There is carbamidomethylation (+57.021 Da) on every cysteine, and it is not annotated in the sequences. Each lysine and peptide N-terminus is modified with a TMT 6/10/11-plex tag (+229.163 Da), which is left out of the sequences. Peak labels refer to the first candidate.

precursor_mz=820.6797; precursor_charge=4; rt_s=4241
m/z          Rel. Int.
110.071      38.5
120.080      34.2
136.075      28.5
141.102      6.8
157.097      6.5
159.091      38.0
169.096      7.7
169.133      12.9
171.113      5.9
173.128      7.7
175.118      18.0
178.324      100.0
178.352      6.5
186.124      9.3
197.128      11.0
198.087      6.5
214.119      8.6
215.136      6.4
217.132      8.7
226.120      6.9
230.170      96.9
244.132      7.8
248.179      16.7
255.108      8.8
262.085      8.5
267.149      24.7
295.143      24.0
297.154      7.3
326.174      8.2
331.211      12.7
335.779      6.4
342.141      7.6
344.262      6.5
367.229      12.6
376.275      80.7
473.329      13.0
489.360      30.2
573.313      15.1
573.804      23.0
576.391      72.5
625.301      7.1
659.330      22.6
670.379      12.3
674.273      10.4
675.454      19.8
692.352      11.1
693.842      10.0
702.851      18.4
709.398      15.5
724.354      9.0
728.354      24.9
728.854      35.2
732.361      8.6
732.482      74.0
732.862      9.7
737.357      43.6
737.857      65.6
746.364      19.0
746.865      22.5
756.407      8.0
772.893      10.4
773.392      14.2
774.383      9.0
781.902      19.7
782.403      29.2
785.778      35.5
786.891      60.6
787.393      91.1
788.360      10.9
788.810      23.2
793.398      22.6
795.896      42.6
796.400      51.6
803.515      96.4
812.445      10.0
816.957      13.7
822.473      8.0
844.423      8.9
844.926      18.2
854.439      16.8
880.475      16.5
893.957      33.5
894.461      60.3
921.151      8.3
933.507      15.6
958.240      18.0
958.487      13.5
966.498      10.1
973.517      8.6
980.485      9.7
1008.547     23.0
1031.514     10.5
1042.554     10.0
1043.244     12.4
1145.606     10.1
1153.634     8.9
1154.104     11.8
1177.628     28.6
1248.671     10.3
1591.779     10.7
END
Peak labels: 110.07 [imm(H)] | 159.09 [imm(W)] | 230.17 [cleaved tag] | 367.23 [b1] | 376.28 [y1] | 489.36 [y2] | 576.39 [y3] | 659.33 [b10++] | 675.45 [y4] | 693.84 [b11-H2O++] | 702.85 [b11++] | 709.40 [b4] | 732.48 [y5] | 737.36 [b12-H2O++] | 737.86 [b12-H2O++ isotope] | 746.36 [b12++] | 746.87 [b12++ isotope] | 786.89 [b13-H2O++] | 787.39 [b13-H2O++ isotope] | 795.90 [b13++] | 796.40 [b13++ isotope] | 803.52 [y6] | 844.42 [b14++] | 893.96 [b15++] | 894.46 [b15++ isotope] | 973.52 [y17-NH3++] | 1008.55 [b7] | 1145.61 [b8]
Proposed sequence: HGWVLGEHGDSSVPVWSGM[Oxidation]NVAGVSLK, probability 0.98
Intensity explained: 53% | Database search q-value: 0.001 | Protein match: L-lactate dehydrogenase A chain (LDHA, P00338) | Taxon: Homo sapiens | Order taken from the database: G2-V4, L5-E7, G9-D10, W16-V21

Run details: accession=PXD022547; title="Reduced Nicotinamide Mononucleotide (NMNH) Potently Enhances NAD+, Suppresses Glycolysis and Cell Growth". Derived from Homo sapiens. Recorded for this sample: material: cultured cells. Protease used: trypsin. Setup: Orbitrap Fusion Lumos, HCD.